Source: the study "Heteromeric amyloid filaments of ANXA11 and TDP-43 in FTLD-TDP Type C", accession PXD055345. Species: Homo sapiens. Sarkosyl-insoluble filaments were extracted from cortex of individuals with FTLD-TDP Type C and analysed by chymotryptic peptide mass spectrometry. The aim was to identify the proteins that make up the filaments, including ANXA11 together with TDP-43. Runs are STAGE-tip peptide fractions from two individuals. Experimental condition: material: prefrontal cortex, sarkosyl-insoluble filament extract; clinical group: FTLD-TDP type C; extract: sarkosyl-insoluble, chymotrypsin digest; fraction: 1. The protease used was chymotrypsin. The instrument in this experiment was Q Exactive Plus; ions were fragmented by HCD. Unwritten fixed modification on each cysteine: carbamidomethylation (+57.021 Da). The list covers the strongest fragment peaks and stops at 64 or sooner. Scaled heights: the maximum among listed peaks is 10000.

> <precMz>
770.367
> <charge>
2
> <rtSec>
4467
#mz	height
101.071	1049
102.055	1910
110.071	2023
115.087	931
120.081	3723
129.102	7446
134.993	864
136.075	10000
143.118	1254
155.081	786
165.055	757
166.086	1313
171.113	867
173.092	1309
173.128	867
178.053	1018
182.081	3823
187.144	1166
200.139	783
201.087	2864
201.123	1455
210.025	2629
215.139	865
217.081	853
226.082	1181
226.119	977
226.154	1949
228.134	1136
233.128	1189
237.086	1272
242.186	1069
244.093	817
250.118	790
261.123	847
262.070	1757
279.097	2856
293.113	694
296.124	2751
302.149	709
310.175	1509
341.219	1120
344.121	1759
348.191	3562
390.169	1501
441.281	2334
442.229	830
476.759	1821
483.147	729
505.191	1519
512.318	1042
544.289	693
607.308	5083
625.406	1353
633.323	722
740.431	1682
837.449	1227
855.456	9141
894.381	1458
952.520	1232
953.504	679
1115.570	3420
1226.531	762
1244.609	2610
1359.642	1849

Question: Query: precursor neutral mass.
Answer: From (m/z − 1.00728) × 2 we get 1538.719 Da.

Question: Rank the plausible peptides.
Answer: KGVGVALDDPYENY - 0.99

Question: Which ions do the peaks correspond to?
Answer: 182.081 y1 | 296.124 y2 | 441.281 b5 | 512.318 b6 | 625.406 b7 | 740.431 b8 | 855.456 b9 | 476.759 b10++ | 1115.570 b11 | 1244.609 b12 | 279.097 y2-NH3 | 837.449 b9-H2O | 228.134 GVA internal | 341.219 GVAL internal | 390.169 PYE internal | 505.191 DPYE internal | 102.055 Imm-E | 136.075 Imm-Y

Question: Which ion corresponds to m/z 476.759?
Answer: m/z: 476.759 | Ion: b10++ | Description: the first 10 residues (KGVGVALDDP), charge 2+

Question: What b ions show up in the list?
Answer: b5, b6, b7, b8, b9, b10, b11 and b12.

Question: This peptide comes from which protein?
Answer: Calcium homeostasis endoplasmic reticulum protein (CHERP, Q8IWX8), residues 884 to 897.